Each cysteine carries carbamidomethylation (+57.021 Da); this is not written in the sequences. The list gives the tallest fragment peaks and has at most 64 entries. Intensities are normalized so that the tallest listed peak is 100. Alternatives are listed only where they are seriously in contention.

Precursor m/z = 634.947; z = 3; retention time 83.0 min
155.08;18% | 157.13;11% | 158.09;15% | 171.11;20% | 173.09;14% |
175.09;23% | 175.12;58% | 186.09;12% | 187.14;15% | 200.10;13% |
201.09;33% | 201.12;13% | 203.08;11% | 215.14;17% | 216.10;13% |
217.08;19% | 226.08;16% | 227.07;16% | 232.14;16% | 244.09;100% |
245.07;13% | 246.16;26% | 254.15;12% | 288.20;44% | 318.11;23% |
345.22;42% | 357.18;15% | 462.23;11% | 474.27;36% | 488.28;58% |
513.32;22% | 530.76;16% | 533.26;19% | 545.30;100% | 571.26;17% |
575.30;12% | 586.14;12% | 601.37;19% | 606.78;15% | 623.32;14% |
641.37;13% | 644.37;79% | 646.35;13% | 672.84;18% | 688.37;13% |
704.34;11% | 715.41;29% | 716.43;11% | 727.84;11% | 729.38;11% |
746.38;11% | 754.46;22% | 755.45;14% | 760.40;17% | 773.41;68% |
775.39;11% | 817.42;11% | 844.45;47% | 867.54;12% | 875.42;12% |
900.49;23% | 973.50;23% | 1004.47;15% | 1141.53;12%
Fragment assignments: 175.12 y1+; 246.16 y2+; 318.11 b3+; 175.09 a2+; 760.40 y6+; 571.26 y9++; 158.09 y1-NH3+; 1004.47 y8+; 606.78 y10++; 1141.53 y9+; 875.42 y7+; 203.08 b2+; 727.84 y12++
Best candidate: MADMLEAHEDHMVFAR
Estimated confidence: confident, 99%
Elemental formula: C80H123N23O25S3
Monoisotopic mass: 1901.8223 Da
Bond coverage: 10 of 15
Protein match: Uncharacterized protein (SPO3325, Q5LN87)
Position in protein: 313-328
Residues the ladder does not order: M1-A2, L5-E6, H11-F14
Probable co-eluting peptide: DQIKNFGQEAEVAEIGR (3+, m/z 635.32): 232.14 y2+; 244.09 b2+; 345.22 y3+; 357.18 b3+; 474.27 y4+; 545.30 y5+; 644.37 y6+; 746.38 b6+; 773.41 y7+; 844.45 y8+; 973.50 y9+

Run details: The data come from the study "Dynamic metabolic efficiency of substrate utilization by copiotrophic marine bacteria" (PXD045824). Species in the dataset: Alteromonas macleodii and Ruegeria pomeroyi DSS-3. Conditions of this sample: strain: DSS-3; material: cells; medium: acetate. Proteolysis: trypsin. MS used: Orbitrap Fusion.